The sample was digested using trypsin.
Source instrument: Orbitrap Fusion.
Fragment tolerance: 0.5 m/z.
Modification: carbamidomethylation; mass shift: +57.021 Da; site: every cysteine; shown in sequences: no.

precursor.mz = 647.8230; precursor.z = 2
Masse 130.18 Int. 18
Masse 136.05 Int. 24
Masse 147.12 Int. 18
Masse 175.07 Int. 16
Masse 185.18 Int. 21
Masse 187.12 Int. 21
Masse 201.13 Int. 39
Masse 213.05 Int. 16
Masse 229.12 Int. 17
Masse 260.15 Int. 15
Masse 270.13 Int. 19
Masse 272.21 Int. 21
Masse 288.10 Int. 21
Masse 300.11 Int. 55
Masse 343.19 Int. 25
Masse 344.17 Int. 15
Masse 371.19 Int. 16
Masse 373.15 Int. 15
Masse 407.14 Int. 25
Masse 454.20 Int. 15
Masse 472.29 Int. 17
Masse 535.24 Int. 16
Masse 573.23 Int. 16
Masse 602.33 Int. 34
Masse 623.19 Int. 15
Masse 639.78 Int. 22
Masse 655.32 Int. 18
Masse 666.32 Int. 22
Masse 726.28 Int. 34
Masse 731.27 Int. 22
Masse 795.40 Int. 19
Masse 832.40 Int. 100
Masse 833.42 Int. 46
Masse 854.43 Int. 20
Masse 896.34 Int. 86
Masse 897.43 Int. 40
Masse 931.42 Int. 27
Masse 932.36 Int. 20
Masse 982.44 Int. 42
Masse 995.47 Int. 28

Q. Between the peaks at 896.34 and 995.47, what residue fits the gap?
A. The gap is 99.13, which matches valine (V), residue mass 99.07.

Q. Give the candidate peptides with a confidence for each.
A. {"ADLVTEMQM(+15.99)IK": 0.98}

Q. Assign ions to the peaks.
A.
896.34,y7
300.11,b3
897.43,y7 13C
995.47,y8
407.14,y3
666.32,y5
272.21,a3
187.12,b2
795.40,y6
147.12,y1
472.29,a5
535.24,y4
371.19,a4
260.15,y2

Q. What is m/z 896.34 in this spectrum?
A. You are looking at y7 at m/z 896.34, which corresponds to the last 7 residues (TEMQMIK), charge 1+.

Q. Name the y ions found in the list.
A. y1, y2, y3, y4, y5, y6, y7 and y8.